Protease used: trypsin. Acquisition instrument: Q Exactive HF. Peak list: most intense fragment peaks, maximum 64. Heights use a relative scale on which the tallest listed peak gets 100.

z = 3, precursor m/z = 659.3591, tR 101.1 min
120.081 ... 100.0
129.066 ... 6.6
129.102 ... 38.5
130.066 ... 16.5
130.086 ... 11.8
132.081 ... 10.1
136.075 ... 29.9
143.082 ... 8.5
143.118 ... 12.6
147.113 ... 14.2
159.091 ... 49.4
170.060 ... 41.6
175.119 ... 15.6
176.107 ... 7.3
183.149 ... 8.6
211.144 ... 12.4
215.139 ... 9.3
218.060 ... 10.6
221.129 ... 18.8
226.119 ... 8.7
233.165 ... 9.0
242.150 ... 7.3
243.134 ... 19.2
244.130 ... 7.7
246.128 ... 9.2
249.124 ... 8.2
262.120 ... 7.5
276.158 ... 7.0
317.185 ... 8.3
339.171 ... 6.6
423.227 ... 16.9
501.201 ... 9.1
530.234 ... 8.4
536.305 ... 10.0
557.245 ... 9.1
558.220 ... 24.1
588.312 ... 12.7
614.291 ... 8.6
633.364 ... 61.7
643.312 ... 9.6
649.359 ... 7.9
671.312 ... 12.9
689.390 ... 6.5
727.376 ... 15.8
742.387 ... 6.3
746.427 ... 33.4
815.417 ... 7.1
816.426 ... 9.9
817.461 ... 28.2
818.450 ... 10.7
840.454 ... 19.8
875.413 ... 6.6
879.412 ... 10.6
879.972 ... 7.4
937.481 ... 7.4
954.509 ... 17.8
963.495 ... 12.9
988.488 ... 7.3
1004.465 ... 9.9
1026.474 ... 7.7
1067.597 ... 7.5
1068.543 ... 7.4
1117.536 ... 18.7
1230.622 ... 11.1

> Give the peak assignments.
| m/z | ion |
|---|---|
| 147.113 | y1 |
| 276.158 | y2 |
| 423.227 | y3 |
| 536.305 | y4 |
| 633.364 | y5 |
| 317.185 | y5^2 |
| 211.144 | b2 |
| 988.488 | b8 |
| 1117.536 | b9 |
| 1230.622 | b10 |
| 129.102 | y1-18 |
| 130.086 | y1-17 |
| 130.066 | y2-17^2 |
| 183.149 | a2 |
| 120.081 | imm(F) |
| 136.075 | imm(Y) |

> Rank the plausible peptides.
IPKELYEDELIPLFEK, probability 99%

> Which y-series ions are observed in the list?
y1, y2, y3, y4 and y5.

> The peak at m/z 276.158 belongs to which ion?
The ion observed at m/z 276.158 is y2. It represents the last 2 residues (EK), charge 1+.

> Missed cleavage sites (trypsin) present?
1, located after K3.